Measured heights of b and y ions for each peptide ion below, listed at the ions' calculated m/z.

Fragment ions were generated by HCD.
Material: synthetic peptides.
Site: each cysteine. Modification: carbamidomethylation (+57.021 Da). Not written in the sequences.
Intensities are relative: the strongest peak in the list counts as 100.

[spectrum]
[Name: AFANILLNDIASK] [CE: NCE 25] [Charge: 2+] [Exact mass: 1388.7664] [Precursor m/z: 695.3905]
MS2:
147.1128: 3 y1
219.1128: 29 b2
234.1448: 15 y2
290.1499: 12 b3
305.1819: 14 y3
404.1928: 18 b4
418.2660: 3 y4
493.7977: 1 y9²⁺
517.2769: 24 b5
533.2930: 5 y5
586.3377: 4 y11²⁺
630.3610: 9 b6
647.3359: 26 y6
659.8719: 2 y12²⁺
743.4450: 3 b7
760.4199: 50 y7
857.4880: 1 b8
873.5040: 100 y8
972.5149: 1 b9
986.5881: 20 y9
1085.5990: 2 b10
1100.6310: 24 y10
1156.6361: 3 b11
1171.6681: 26 y11

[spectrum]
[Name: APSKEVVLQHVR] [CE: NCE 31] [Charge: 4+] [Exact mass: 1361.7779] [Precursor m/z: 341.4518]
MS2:
169.0972: 6 b2
175.1190: 93 y1
206.1268: 20 y3²⁺
251.1573: 5 y6³⁺
270.1561: 8 y4²⁺
274.1874: 50 y2
326.6981: 36 y5²⁺
376.2323: 18 y6²⁺
398.9033: 13 y10³⁺
411.2463: 100 y3
425.7665: 11 y7²⁺
431.2542: 21 y11³⁺
490.2878: 7 y8²⁺
539.3049: 87 y4
554.3353: 9 y9²⁺
597.8513: 8 y10²⁺
652.3889: 74 y5
751.4573: 39 y6
850.5258: 16 y7
979.5684: 21 y8

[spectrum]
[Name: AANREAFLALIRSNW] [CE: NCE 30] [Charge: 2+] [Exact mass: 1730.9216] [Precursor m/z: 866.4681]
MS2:
205.0972: 51 y1
413.2256: 32 b4
472.7511: 22 b9²⁺
529.2931: 12 b10²⁺
542.2681: 23 b5
562.2732: 24 y4
663.8857: 100 b12²⁺
675.3573: 12 y5
707.4017: 12 b13²⁺
738.4095: 12 y12²⁺
760.3737: 14 b7
764.4232: 75 b14²⁺
788.4413: 32 y6
795.4310: 16 y13²⁺
859.4785: 56 y7
873.4577: 22 b8
944.4948: 39 b9
972.5625: 44 y8
1057.5789: 45 b10
1119.6310: 33 y9
1170.6630: 36 b11
1190.6681: 40 y10
1319.7107: 47 y11

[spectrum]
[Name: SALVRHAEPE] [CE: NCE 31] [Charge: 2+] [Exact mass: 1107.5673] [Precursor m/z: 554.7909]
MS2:
148.0604: 7 y1
159.0764: 4 b2
245.1132: 100 y2
272.1605: 5 b3
332.6981: 2 b6²⁺
368.2166: 4 b7²⁺
374.1558: 3 y3
432.7379: 20 b8²⁺
475.7563: 7 y8²⁺
481.2643: 9 b9²⁺
511.2749: 2 y9²⁺
527.3300: 5 b5
664.3889: 5 b6
735.4260: 10 b7
738.3529: 4 y6
837.4213: 7 y7
864.4686: 77 b8
950.5054: 3 y8

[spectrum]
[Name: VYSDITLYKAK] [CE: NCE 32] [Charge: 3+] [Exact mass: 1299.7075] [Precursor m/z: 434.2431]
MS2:
147.1128: 20 y1
218.1499: 43 y2
255.1577: 3 y4²⁺
263.1390: 26 b2
311.6998: 4 y5²⁺
346.2449: 51 y3
350.1711: 3 b3
362.2236: 8 y6²⁺
418.7657: 12 y7²⁺
465.1980: 11 b4
476.2791: 19 y8²⁺
509.3082: 82 y4
519.7951: 17 y9²⁺
601.3268: 5 y10²⁺
622.3923: 57 y5
723.4399: 100 y6
836.5240: 21 y7
951.5510: 17 y8
1038.5830: 17 y9

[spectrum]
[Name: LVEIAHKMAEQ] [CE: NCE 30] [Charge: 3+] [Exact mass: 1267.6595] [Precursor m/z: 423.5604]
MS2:
147.0764: 100 y1
213.1598: 18 b2
276.1190: 4 y2
342.2024: 10 b3
347.1561: 3 y3
372.1789: 14 y6²⁺
407.6974: 22 y7²⁺
464.2395: 19 y8²⁺
478.1966: 2 y4
528.7607: 29 y9²⁺
578.2950: 27 y10²⁺
606.2916: 20 y5
743.3505: 19 y6
814.3876: 27 y7
927.4717: 8 y8

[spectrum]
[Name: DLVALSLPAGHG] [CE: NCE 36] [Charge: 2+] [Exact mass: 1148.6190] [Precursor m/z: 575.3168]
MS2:
213.0982: 16 y2
229.1183: 76 b2
270.1197: 14 y3
328.1867: 46 b3
341.1568: 4 y4
399.2238: 25 b4
438.2096: 100 y5
512.3079: 3 b5
551.2936: 16 y6
599.3399: 1 b6
638.3256: 33 y7
751.4097: 20 y8
822.4468: 30 y9
921.5153: 6 y10

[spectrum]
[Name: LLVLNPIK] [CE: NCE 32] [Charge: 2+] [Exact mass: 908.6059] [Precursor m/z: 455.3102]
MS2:
147.1128: 7 y1
227.1754: 54 b2
260.1969: 3 y2
326.2438: 6 b3
342.2262: 1 y6²⁺
357.2496: 76 y3
471.2926: 27 y4
584.3766: 40 y5
683.4450: 100 y6
796.5291: 22 y7

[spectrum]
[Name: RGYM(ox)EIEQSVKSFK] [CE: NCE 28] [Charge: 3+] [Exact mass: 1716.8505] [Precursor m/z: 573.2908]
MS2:
147.1128: 23 y1
262.6179: 15 b4²⁺
327.1392: 46 b5²⁺
348.2080: 8 y6²⁺
377.1932: 8 b3
381.2133: 23 y3
383.6812: 15 b6²⁺
412.2372: 23 y7²⁺
448.2025: 15 b7²⁺
476.7585: 15 y8²⁺
509.3082: 23 y4
524.2286: 31 b4
533.3006: 8 y9²⁺
608.3766: 15 y5
653.2712: 100 b5
695.4086: 46 y6
766.3552: 38 b6
823.4672: 31 y7
895.3978: 23 b7
952.5098: 38 y8

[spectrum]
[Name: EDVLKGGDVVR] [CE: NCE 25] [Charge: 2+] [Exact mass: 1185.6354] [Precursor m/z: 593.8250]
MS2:
175.1190: 8 y1
245.0768: 17 b2
274.1874: 1 y2
344.1452: 49 b3
365.7140: 11 y7²⁺
373.2558: 20 y3
422.2560: 16 y8²⁺
457.2293: 14 b4
471.7902: 45 y9²⁺
488.2827: 1 y4
529.3036: 15 y10²⁺
545.3042: 8 y5
585.3243: 89 b5
602.3256: 100 y6
642.3457: 3 b6
730.4206: 50 y7
814.3941: 10 b8
843.5047: 21 y8
942.5731: 2 y9
1012.5309: 3 b10

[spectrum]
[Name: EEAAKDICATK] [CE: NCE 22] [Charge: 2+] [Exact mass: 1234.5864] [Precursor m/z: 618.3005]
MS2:
147.1128: 15 y1
248.1605: 12 y2
259.0925: 16 b2
319.1976: 5 y3
330.1296: 14 b3
401.1667: 12 b4
453.7393: 7 y8²⁺
479.2282: 8 y4
489.2579: 100 y9²⁺
529.2617: 6 b5
545.2477: 3 b10²⁺
553.7792: 44 y10²⁺
592.3123: 25 y5
644.2886: 19 b6
707.3392: 36 y6
757.3727: 8 b7
835.4342: 29 y7
906.4713: 21 y8
917.4033: 2 b8
977.5084: 23 y9
988.4404: 11 b9
1089.4882: 13 b10

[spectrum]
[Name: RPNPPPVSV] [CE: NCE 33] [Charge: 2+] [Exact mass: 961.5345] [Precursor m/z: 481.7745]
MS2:
118.0863: 31 y1
205.1183: 92 y2
233.1321: 41 b4²⁺
254.1611: 15 b2
281.6584: 70 b5²⁺
330.1848: 20 b6²⁺
368.2041: 57 b3
401.2395: 2 y4
423.2350: 5 b8²⁺
465.2568: 16 b4
498.2922: 5 y5
562.3096: 4 b5
595.3450: 4 y6
659.3624: 2 b6
758.4308: 100 b7
845.4628: 27 b8

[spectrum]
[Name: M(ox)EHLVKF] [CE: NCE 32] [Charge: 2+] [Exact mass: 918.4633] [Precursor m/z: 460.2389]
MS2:
166.0863: 100 y1
277.0853: 9 b2
294.1812: 58 y2
322.2000: 16 y5²⁺
377.6995: 4 b6²⁺
393.2496: 14 y3
414.1442: 75 b3
506.3337: 9 y4
527.2283: 94 b4
626.2966: 48 b5
643.3926: 18 y5
754.3916: 11 b6

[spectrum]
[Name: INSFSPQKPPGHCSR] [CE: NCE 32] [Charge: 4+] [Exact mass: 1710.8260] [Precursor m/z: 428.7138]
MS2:
175.1190: 4 y1
228.1343: 6 b2
262.1510: 2 y2
280.1239: 5 y4²⁺
315.1663: 2 b3
357.1610: 12 y6²⁺
388.5294: 32 y10³⁺
405.6874: 49 y7²⁺
417.5401: 9 y11³⁺
422.1816: 11 y3
469.7349: 17 y8²⁺
533.7642: 4 y9²⁺
559.2405: 3 y4
582.2905: 32 y10²⁺
616.2620: 7 y5
625.8066: 20 y11²⁺
699.3408: 4 y12²⁺
713.3148: 25 y6
742.8568: 2 y13²⁺
810.3676: 100 y7
938.4625: 10 y8
1066.5211: 1 y9